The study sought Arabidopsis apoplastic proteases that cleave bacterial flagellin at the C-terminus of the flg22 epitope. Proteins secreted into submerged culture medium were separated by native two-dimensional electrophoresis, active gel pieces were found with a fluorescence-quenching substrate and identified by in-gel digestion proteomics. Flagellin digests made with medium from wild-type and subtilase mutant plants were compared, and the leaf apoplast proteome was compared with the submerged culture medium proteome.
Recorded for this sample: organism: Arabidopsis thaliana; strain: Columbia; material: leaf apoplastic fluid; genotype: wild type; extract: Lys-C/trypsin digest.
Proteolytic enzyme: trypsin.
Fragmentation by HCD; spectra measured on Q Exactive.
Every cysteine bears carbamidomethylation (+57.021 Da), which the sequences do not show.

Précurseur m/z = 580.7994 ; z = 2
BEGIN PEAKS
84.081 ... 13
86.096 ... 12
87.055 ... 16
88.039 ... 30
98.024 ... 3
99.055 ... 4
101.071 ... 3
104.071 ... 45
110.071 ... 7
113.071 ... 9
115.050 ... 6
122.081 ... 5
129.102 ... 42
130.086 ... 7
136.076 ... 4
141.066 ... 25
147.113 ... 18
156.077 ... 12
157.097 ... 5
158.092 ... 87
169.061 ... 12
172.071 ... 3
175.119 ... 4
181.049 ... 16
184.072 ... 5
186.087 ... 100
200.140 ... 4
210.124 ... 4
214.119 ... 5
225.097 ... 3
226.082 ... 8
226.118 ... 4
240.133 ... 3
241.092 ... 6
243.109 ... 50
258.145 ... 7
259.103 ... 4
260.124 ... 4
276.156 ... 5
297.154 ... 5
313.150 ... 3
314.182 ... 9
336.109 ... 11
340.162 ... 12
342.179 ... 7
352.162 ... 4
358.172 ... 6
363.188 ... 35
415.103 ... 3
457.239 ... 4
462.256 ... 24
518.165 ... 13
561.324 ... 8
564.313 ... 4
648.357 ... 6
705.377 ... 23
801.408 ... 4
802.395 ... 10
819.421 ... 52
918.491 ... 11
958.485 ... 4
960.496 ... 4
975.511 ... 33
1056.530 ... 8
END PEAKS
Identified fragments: 147.11 y1+, 276.16 y2+, 363.19 y3+, 462.26 y4+, 561.32 y5+, 648.36 y6+, 705.38 y7+, 819.42 y8+, 918.49 y9+, 975.51 y10+, 186.09 b2+, 243.11 b3+, 342.18 b4+, 129.10 y1-H2O+, 130.09 y1-NH3+, 258.15 y2-H2O+, 801.41 y8-H2O+, 802.40 y8-NH3+, 958.49 y10-NH3+, 169.06 b2-NH3+, 225.10 b3-H2O+, 226.08 b3-NH3+, 87.06 a1+, 158.09 a2+, 314.18 a4+, 157.10 int. GV, 172.07 int. NG, 214.12 int. VN, 241.09 int. NGS-H2O, 259.10 int. NGS, 358.17 int. VNGS, 84.08 imm K-NH3
Top candidate: NAGVNGSVVSEK (confident)
Chemical formula: C47H81N15O19 | Cleavages seen: 10 of 11 | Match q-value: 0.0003 | Order not shown by the fragments: N1-A2